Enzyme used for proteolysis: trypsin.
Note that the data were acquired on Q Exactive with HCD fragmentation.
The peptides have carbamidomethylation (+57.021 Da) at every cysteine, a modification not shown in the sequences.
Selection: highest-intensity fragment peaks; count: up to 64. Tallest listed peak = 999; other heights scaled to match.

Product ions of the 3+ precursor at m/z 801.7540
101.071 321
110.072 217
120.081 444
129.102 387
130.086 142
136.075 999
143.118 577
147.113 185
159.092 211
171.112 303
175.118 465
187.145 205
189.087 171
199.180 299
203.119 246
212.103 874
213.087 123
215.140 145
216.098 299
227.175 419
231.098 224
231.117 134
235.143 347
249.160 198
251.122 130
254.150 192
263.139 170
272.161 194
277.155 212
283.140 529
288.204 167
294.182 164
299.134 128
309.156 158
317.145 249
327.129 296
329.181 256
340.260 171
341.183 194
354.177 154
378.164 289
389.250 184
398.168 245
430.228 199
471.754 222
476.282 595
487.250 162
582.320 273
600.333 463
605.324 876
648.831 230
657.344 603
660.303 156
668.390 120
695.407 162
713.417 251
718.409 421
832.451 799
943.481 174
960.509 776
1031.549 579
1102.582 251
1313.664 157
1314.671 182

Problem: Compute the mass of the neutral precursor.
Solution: 2402.240 Da, which is the difference m/z − 1.00728 multiplied by 3.

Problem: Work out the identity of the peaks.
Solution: {"y1 +R": 175.118, "y2 +L": 288.204, "y3 +T": 389.250, "y4 +S": 476.282, "y5 +E": 605.324, "y6 +L": 718.409, "y7 +N": 832.451, "y8 +Q": 960.509, "y9 +A": 1031.549, "y10 +A": 1102.582, "y12(2+) +PN": 657.344, "b2 +GI": 171.112, "b3 +T": 272.161, "b5 +SQ": 487.250, "b6 +L": 600.333, "b7 +I": 713.417, "y8-17": 943.481, "y8-18(2+)": 471.754, "y12-17(2+)": 648.831, "b3-18": 254.150, "b4-18": 341.183, "b6-18": 582.320, "b7-18": 695.407, "a2": 143.118, "internal IT-28": 187.145, "internal TS": 189.087, "internal LI-28": 199.180, "internal PN": 212.103, "internal DP": 213.087, "internal IT": 215.140, "internal SQ": 216.098, "internal LI": 227.175, "internal YV-28": 235.143, "internal IY-28": 249.160, "internal YV": 263.139, "internal IY": 277.155, "internal PNA": 283.140, "internal TSQ-18": 299.134, "internal TSQ": 317.145, "internal DPN": 327.129, "internal SQL": 329.181, "internal PNAA": 354.177, "internal YVD": 378.164, "internal DPNA": 398.168, "internal ITSQ": 430.228, "immonium Q": 101.071, "immonium Y": 136.075}

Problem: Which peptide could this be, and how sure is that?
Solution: GITSQLIYVDPNAAQNLESTLR (0.99)

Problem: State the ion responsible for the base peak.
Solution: That's immonium Y at m/z 136.075, in other words the immonium ion of tyrosine.

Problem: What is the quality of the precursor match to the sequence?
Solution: Error in ppm: -1.7 (calculated m/z 801.7553).

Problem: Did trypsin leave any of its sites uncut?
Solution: Missed cleavages: none.